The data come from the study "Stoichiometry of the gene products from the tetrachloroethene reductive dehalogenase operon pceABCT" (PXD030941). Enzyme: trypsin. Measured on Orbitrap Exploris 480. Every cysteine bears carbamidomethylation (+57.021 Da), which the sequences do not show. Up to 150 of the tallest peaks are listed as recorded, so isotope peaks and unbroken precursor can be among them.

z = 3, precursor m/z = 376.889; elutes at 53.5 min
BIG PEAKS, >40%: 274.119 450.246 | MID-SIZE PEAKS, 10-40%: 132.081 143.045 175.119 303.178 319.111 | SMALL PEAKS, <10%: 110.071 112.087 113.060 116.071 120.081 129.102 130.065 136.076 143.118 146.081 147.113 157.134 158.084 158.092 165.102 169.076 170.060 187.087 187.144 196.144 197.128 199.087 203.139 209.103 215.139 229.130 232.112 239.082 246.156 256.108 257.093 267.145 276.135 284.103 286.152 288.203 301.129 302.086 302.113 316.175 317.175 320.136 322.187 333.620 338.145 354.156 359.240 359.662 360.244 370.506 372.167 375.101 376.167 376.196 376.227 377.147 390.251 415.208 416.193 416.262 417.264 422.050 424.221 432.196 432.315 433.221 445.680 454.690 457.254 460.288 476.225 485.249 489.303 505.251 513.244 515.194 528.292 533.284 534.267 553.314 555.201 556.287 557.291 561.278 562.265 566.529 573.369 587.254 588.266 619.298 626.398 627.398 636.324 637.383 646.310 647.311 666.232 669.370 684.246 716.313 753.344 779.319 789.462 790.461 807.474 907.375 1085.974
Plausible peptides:
1. AIHYALTLAR (prob. 99%)
Formula: C52H85N15O13
Bond coverage: 7 of 9
Measured neutral mass: 1127.645 Da
Annotation:
mz,ion
110.071,H immonium
112.087,R-NH3 immonium
136.076,Y immonium
157.134,a2+
158.092,y1-NH3+
175.119,y1+
229.130,y2-NH3+
246.156,y2+
322.187,b3+
359.240,y3+
360.244,y3+ M+1
457.254,a4+
460.288,y4+
485.249,b4+
528.292,a5+
556.287,b5+
557.291,b5+ M+1
573.369,y5+
626.398,y6-H2O+
627.398,y6-H2O+ M+1
669.370,b6+
789.462,y7-H2O+
790.461,y7-H2O+ M+1
807.474,y7+